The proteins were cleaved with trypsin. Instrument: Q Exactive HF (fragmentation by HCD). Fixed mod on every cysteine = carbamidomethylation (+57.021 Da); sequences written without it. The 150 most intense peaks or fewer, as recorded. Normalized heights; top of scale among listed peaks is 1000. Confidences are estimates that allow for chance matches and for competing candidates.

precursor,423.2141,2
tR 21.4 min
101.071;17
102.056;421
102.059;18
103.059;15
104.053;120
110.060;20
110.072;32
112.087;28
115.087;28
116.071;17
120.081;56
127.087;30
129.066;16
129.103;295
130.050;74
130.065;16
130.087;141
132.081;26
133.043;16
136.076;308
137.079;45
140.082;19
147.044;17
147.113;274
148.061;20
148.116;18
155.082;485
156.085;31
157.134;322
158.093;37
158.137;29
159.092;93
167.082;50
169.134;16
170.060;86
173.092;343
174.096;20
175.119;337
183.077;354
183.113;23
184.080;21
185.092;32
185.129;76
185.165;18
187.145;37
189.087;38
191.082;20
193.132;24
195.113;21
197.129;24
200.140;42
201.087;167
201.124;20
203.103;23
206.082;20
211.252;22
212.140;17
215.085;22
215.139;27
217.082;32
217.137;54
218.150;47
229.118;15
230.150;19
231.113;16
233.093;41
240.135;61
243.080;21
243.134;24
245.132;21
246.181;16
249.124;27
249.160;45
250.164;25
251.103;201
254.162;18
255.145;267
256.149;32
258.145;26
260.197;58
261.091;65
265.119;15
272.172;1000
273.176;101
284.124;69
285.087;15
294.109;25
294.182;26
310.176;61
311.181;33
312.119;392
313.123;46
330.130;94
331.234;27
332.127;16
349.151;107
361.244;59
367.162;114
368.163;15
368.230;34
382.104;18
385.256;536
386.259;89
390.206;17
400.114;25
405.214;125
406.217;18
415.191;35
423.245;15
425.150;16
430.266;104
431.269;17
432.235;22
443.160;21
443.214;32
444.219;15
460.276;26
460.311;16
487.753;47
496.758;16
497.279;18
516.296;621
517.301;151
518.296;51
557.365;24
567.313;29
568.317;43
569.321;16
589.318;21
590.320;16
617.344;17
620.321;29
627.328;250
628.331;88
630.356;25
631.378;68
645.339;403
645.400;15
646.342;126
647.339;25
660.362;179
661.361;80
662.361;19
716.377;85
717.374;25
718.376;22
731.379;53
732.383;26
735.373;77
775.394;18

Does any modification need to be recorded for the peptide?
No modification to report.

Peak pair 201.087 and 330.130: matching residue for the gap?
The difference is 129.043, which corresponds to glutamate (E), residue mass 129.043.

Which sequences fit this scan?
EAEMLPR (99%)

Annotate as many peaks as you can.
- 175.119: y1 +R
- 272.172: y2 +P
- 385.256: y3 +L
- 516.296: y4 +M
- 645.339: y5 +E
- 716.377: y6 +A
- 201.087: b2 +EA
- 330.130: b3 +E
- 158.093: y1-NH3
- 254.162: y2-H2O
- 255.145: y2-NH3
- 368.230: y3-NH3
- 627.328: y5-H2O
- 183.077: b2-H2O
- 312.119: b3-H2O
- 443.160: b4-H2O
- 102.056: a1
- 173.092: a2
- 217.137: ML-CO internal
- 233.093: EM-CO internal
- 243.080: EM-H2O internal
- 245.132: ML internal
- 261.091: EM internal
- 332.127: AEM internal
- 104.053: imm M
- 112.087: imm R-NH3
- 103.059: a1 isotope
- 174.096: a2 isotope
- 184.080: b2-H2O isotope
- 256.149: y2-NH3 isotope
- 273.176: y2 isotope
- 313.123: b3-H2O isotope
- 386.259: y3 isotope
- 517.301: y4 isotope
- 628.331: y5-H2O isotope
- 646.342: y5 isotope
- 717.374: y6 isotope
- 718.376: y6 2nd isotope

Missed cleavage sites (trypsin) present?
No missed cleavages.

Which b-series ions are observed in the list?
b2 and b3.

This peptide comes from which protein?
Sorting nexin-2 (LOC116297462, A0A6P8IA27, Actinia tenebrosa), residues 237 to 243.

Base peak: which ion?
The annotation at m/z 272.172 is y2, which stands for the last 2 residues (PR), charge 1+.